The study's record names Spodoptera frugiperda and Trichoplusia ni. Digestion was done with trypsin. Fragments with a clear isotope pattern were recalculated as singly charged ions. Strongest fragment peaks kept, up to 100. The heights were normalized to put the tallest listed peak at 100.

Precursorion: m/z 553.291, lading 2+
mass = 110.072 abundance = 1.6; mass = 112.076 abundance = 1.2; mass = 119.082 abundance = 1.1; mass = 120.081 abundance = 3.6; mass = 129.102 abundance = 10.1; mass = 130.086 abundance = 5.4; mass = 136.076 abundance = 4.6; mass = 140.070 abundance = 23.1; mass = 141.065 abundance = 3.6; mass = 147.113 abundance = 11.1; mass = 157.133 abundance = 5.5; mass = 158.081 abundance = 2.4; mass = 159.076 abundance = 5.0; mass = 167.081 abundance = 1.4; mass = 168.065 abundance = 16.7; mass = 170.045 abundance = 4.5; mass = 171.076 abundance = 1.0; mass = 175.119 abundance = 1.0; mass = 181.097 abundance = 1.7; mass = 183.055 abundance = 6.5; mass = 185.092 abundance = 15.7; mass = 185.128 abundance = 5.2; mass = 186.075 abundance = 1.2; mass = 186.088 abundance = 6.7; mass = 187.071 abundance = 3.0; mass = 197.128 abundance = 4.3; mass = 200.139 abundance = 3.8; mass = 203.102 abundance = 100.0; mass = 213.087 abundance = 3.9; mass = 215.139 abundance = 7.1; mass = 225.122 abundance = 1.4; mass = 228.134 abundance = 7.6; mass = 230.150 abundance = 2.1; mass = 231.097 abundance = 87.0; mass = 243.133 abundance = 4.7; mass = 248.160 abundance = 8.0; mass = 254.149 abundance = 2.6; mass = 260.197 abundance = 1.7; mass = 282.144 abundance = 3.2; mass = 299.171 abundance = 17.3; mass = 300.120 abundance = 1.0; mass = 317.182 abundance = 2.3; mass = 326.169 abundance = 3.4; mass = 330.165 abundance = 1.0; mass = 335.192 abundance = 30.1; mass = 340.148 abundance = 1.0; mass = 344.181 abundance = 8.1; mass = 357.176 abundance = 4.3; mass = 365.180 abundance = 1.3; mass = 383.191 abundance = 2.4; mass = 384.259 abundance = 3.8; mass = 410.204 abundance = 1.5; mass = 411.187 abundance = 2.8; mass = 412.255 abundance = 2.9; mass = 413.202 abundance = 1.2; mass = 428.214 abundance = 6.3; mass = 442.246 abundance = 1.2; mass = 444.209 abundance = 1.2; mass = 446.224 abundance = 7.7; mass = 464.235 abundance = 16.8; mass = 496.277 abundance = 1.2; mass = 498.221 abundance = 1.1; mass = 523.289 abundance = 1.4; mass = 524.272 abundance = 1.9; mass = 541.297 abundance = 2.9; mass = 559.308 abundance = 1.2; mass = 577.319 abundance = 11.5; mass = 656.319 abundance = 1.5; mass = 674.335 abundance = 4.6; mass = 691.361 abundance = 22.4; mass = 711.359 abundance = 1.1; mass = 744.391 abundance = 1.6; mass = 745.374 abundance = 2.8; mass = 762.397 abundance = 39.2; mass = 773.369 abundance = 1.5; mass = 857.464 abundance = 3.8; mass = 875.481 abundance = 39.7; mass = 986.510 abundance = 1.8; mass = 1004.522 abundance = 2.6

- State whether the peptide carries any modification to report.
  Modifications to report: none.

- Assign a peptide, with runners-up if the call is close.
  - TELANLESTK	99%

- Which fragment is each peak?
  147.113 y1; 248.160 y2; 335.192 y3; 464.235 y4; 577.319 y5; 691.361 y6; 762.397 y7; 875.481 y8; 1004.522 y9; 231.097 b2; 344.181 b3; 129.102 y1-H2O; 130.086 y1-NH3; 230.150 y2-H2O; 317.182 y3-H2O; 446.224 y4-H2O; 559.308 y5-H2O; 674.335 y6-NH3; 744.391 y7-H2O; 745.374 y7-NH3; 857.464 y8-H2O; 986.510 y9-H2O; 213.087 b2-H2O; 326.169 b3-H2O; 203.102 a2; 157.133 int LA-CO; 185.128 int LA; 186.088 int AN; 200.139 int NL-CO; 215.139 int EL-CO; 225.122 int EL-H2O; 228.134 int NL; 243.133 int EL; 299.171 int LAN; 330.165 int LES; 357.176 int NLE; 412.255 int LANL; 428.214 int ELAN; 444.209 int NLES

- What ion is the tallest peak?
  The annotation at m/z 203.102 is a2, which stands for the first 2 residues (TE), charge 1+, minus CO.

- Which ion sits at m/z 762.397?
  The peak at m/z 762.397 is y7: the last 7 residues (ANLESTK), charge 1+.

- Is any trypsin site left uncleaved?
  It has none.